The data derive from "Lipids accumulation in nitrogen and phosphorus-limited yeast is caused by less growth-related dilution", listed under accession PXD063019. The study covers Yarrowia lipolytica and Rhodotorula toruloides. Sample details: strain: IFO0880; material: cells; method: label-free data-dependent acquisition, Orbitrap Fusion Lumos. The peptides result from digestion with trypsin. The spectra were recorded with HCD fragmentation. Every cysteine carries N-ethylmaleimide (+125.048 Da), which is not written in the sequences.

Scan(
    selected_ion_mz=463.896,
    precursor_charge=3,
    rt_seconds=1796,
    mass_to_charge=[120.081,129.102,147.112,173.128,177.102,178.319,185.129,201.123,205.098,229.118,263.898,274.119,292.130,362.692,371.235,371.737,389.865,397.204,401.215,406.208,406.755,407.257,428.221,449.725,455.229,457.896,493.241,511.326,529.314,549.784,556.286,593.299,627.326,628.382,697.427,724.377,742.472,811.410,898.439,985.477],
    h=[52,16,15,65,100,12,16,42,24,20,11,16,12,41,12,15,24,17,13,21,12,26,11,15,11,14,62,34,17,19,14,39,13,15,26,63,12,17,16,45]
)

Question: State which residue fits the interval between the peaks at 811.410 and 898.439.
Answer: Taking the difference yields 87.029, in agreement with serine (S), residue mass 87.032.

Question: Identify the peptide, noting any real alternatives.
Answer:
1. GFSISSSPASHQGK, probability 99%

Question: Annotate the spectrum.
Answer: F immonium at 120.081, y1-H2O at 129.102, y1 at 147.112, internal-SI-CO at 173.128, a2 at 177.102, internal-SI at 201.123, b2 at 205.098, b3-H2O at 274.119, b3 at 292.130, y7^2+ at 362.692, y8-H2O^2+ at 397.204, y8^2+ at 406.208, y9^2+ at 449.725, p-H2O^3+ at 457.896, y10^2+ at 493.241, y11^2+ at 549.784, y5 at 556.286, y12^2+ at 593.299, y6 at 627.326, y7 at 724.377, y8 at 811.410, y9 at 898.439, y10 at 985.477

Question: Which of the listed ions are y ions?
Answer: y1, y5, y6, y7, y8, y9, y10, y11 and y12.

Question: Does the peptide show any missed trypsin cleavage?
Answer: None present.

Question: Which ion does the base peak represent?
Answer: The peak at m/z 177.102 belongs to a2, i.e. the first 2 residues (GF), charge 1+, minus CO.